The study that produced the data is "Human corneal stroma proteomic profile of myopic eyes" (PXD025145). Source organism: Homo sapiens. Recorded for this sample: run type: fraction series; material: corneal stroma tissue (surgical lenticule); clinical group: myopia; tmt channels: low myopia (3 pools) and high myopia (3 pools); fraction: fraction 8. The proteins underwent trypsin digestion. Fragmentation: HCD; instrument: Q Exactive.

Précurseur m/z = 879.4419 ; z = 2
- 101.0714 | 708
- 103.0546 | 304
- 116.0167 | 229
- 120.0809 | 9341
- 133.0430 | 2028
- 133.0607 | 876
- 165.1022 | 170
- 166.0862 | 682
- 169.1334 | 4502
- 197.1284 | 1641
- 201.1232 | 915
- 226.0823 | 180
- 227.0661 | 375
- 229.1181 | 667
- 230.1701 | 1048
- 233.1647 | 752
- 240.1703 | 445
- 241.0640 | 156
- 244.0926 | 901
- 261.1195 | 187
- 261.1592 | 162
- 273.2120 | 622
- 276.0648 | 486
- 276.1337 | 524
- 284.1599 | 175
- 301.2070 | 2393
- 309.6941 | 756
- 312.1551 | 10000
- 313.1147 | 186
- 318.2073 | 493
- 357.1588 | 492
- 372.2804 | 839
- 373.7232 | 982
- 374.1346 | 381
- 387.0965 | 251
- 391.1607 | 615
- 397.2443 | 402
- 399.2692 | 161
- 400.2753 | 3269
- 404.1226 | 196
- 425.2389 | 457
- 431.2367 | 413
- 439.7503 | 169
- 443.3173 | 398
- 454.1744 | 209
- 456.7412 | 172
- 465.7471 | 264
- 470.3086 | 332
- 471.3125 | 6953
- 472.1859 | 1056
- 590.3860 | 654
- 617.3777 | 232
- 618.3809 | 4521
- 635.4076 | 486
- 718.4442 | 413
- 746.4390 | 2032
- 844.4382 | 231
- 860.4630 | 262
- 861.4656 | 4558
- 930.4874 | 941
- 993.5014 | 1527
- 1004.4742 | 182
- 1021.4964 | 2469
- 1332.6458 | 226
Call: (+229.16)-AVAFQDC(+57.02)PVDLFF [near certain]
Monoisotopic mass: 1756.8697 Da
Mass error: -0.3 ppm
Bond coverage: 9 of 12
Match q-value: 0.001
Protein's organism: Homo sapiens
Cleavage: one end was not made by the enzyme
Order not fixed by the main ion series: P8-D10, L11-F12
Fragment ions: 312.1551 int PVD, 120.0809 immonium F, 471.3125 b3, 861.4656 b6, 618.3809 b4, 169.1334 int PV-CO, 400.2753 b2, 1021.4964 b7, 301.2070 b1, 746.4390 b5, 133.0430 immonium C(cam), 197.1284 int PV, 993.5014 a7, 472.1859 int DC(+57.02)PV, 230.1701 cleaved tag, 201.1232 int DL-CO, 244.0926 int QD, 372.2804 a2, 233.1647 int LF-CO, 101.0714 immonium Q, 166.0862 y1, 229.1181 int DL, 590.3860 a4, 273.2120 a1, 391.1607 int FQD, 276.1337 int FQ, 357.1588 int C(+57.02)PV, 276.0648 int DC(+57.02), 425.2389 int PVDL, 718.4442 a5, 443.3173 a3, 844.4382 b6-NH3, 1332.6458 b10, 404.1226 int QDC(+57.02), 1004.4742 b7-NH3, 261.1592 int LF